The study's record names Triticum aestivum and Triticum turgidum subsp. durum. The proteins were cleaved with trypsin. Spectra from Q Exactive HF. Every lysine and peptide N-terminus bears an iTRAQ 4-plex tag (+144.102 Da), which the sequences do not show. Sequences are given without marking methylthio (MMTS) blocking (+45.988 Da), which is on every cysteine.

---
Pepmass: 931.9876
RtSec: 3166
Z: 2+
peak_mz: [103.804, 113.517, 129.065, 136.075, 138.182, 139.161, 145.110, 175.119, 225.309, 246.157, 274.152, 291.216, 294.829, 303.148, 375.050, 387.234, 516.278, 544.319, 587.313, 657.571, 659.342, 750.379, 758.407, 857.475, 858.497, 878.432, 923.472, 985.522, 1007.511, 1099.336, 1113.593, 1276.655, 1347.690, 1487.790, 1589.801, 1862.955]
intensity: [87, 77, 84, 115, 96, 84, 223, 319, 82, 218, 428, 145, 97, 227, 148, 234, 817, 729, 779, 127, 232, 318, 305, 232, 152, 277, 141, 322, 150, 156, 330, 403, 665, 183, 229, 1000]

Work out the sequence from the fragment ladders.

The precursor ion at m/z 931.9876 carries charge 2+, so its neutral mass is 1861.961 Da.

y series read C-terminus first; origin at water plus a proton (19.018):
y1 175.119: +156.101 = R
y(n) 544.319: +369.200 = a stretch of undetermined residues
y(n) 659.342: +115.023 = D
y(n) 758.407: +99.065 = V
y(n) 857.475: +99.068 = V
y(n) 985.522: +128.047 = Q
y(n) 1113.593: +128.071 = Q
y(n) 1276.655: +163.062 = Y
y(n) 1347.690: +71.035 = A
y(n) 1589.801: +242.111 = a gap, perhaps E + L/I, or N + Q
Subtracting the last y ion from MH+: 273.17 = E with the terminal +144.10

Here is the b series, read from the N-terminus and starting from a proton (1.007):
b1 274.152: +273.145 = E with the terminal +144.10
b2 387.234: +113.082 = L/I
b3 516.278: +129.044 = E
b4 587.313: +71.035 = A
b5 750.379: +163.066 = Y
b6 878.432: +128.053 = Q

Partial sequence: ELEAYQQVVD<gap 369.200>R. L stands for leucine or isoleucine, which have the same mass.

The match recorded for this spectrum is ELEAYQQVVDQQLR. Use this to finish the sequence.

- QQL: calculated 369.201, observed 369.200
Calculated mass 1861.966 Da; observed 1861.961 Da.

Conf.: near certain, 99%
Identified fragments: y1 (175.12), y4 (544.32), y5 (659.34), y6 (758.41), y7 (857.48), y8 (985.52), y9 (1113.59), y10 (1276.66), y11 (1347.69), y13 (1589.80), b1 (274.15), b2 (387.23), b3 (516.28), b4 (587.31), b5 (750.38), b6 (878.43), a1 (246.16), p-NH3++ (923.47), p (1862.96), Y immonium (136.08), whole tag (145.11)